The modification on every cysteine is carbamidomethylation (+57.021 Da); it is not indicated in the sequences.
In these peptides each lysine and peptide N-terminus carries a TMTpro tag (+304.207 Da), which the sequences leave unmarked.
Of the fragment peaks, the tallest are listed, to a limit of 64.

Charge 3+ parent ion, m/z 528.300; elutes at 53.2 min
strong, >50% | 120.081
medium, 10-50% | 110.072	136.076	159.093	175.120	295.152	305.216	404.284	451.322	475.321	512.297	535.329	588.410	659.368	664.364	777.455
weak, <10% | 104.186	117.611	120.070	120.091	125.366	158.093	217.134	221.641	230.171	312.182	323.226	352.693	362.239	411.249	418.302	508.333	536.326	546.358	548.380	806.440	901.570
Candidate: VMELFFTVHR 0.99
Formula: C68[13C]7H116N16[15N]2O17S
Source protein: Exportin-4 (Xpo4, Q9ESJ0)
Position in protein: 274-283
Measured neutral mass: 1581.878 Da
Stretches of unproven order: none
Peak assignments: 110.072 -> imm H, 120.081 -> imm F, 158.093 -> y1-NH3+, 175.120 -> y1+, 295.152 -> y2-NH3+, 305.216 -> intact tag, 312.182 -> y2+, 404.284 -> b1+, 411.249 -> y3+, 512.297 -> y4+, 535.329 -> b2+, 659.368 -> y5+, 664.364 -> b3+, 777.455 -> b4+, 806.440 -> y6+

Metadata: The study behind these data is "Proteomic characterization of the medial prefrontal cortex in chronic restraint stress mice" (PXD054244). Sampled organism(s): Mus musculus. Experimental condition: material: medial prefrontal cortex. Digestion enzyme: trypsin. Note that the instrument was Orbitrap Fusion Lumos.